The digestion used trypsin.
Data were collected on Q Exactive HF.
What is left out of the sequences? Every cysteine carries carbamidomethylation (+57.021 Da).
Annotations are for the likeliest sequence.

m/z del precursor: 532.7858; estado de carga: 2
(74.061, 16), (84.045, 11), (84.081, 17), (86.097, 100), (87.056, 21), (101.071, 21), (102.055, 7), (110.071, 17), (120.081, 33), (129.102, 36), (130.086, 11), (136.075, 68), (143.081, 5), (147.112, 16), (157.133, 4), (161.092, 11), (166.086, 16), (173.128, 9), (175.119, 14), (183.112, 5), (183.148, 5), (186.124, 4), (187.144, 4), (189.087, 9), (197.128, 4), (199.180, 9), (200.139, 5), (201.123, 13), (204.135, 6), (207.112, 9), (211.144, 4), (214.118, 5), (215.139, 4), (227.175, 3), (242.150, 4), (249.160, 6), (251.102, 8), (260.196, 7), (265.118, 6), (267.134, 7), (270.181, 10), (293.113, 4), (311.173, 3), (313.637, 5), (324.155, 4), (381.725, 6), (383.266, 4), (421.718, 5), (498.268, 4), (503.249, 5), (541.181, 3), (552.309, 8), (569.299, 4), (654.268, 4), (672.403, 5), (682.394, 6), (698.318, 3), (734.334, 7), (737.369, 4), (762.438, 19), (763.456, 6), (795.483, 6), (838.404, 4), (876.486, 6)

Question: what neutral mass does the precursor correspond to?
In daltons, 1063.557, from (m/z − 1.00728) × 2.

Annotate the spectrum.
147.112 -> y1, 260.196 -> y2, 552.309 -> y4, 762.438 -> y6, 381.725 -> y6++, 876.486 -> y7, 189.087 -> b2, 129.102 -> y1-H2O, 130.086 -> y1-NH3, 74.061 -> a1, 161.092 -> a2, 503.249 -> int PLYE, 84.045 -> immonium E-H2O, 84.081 -> immonium K-NH3, 86.097 -> immonium L/I, 87.056 -> immonium N, 102.055 -> immonium E, 136.075 -> immonium Y

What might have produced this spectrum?
TSNPLYELK
P(correct): 99%

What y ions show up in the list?
y1, y2, y4, y6 and y7.

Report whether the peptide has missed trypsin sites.
No missed sites.

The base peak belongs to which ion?
m/z 86.097 is immonium L/I: the immonium ion of leucine or isoleucine.

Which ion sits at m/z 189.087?
The ion b2 accounts for m/z 189.087: the first 2 residues (TS), charge 1+.